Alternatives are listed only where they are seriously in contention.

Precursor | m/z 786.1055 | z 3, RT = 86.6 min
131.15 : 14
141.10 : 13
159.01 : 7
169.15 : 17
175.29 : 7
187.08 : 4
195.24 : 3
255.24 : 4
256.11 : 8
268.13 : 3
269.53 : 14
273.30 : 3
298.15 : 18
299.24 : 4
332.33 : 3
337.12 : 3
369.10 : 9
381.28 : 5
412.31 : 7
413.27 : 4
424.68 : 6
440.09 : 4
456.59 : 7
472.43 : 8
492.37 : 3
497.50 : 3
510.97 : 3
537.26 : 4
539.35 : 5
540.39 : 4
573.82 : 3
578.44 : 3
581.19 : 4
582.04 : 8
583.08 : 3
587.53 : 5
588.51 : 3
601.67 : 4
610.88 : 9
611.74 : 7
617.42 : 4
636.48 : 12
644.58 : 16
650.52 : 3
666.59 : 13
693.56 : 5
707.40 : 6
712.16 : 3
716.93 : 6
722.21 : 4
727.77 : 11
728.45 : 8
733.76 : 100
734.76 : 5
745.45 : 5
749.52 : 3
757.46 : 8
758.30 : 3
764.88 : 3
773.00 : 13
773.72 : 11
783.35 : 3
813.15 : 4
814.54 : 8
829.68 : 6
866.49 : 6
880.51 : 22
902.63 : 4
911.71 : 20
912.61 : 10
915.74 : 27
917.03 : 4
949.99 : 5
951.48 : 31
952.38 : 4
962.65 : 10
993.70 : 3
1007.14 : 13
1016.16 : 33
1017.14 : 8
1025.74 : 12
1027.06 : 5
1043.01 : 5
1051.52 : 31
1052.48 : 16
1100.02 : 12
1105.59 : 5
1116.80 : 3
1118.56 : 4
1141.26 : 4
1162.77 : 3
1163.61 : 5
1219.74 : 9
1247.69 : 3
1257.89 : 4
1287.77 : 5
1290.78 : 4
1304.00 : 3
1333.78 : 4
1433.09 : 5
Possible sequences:
1) SAPAEAATLLVIGHNPGLGDLALR: 0.99
Molecular formula: C104H174N30O32
Precursor error: +1.5 ppm
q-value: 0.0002
Organism: Methylorubrum extorquens
Measured neutral mass: 2355.295 Da
Order not fixed by the main ion series: S1-A2, A4-E5, L10-I12, G17-L18, L21-L23
Fragment annotation: 175.29 (y1) | 472.43 (y4) | 587.53 (y5) | 644.58 (y6) | 814.54 (y8) | 911.71 (y9) | 1025.74 (y10) | 1162.77 (y11) | 1219.74 (y12) | 773.00 (y15++) | 829.68 (y16++) | 880.51 (y17++) | 915.74 (y18++) | 951.48 (y19++) | 1051.52 (y21++) | 1100.02 (y22++) | 733.76 (y22+++) | 256.11 (b3) | 666.59 (b14++) | 727.77 (y22-H2O+++) | 141.10 (b2-H2O) | 131.15 (a2) | 912.61 (y9 13C)

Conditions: organism=Methylorubrum extorquens PA1. Digested with trypsin. The instrument in this experiment was Orbitrap Fusion; ions were fragmented by HCD. The fragment scans are low resolution (about ±0.5 m/z).